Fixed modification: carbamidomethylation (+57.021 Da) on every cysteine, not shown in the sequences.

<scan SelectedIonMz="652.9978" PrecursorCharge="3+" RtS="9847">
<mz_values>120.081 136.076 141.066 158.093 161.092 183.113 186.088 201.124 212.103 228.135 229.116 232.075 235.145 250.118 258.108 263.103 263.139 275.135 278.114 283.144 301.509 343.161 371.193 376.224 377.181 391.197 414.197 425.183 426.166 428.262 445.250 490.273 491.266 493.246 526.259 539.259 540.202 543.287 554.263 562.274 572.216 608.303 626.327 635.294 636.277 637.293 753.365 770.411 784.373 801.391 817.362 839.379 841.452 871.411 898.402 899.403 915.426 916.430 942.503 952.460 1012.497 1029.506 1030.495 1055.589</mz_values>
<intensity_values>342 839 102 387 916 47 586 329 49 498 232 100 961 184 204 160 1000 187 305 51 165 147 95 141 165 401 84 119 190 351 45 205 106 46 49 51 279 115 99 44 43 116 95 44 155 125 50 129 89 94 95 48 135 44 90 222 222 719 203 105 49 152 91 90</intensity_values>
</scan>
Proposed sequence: ACADATLAQITANIDPVGR
How sure: high
Monoisotopic mass: 1955.9735 Da
Precursor error: -1.0 ppm
Share of listed intensity explained: 19%
Bonds covered: 7 of 18
Observed mass: 1955.972 Da
Residues whose order the peaks leave open: A1-C2, A3-Q9, N13-I14, P16-R19
Marked peaks:
- y(1)-NH3, 158.093
- b(2), 232.075
- y(5)-H2O^2+, 263.139
- y(4), 428.262
- y(5)-NH3, 526.259
- y(5), 543.287
- b(6)-H2O, 572.216
- y(7), 770.411
- y(8), 841.452
- y(9), 942.503
- y(10), 1055.589

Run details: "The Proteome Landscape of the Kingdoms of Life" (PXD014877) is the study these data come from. The sample: organism: Gallus gallus; fraction: high-pH fraction 7. Proteins were proteolysed with trypsin. Setup: Q Exactive, HCD.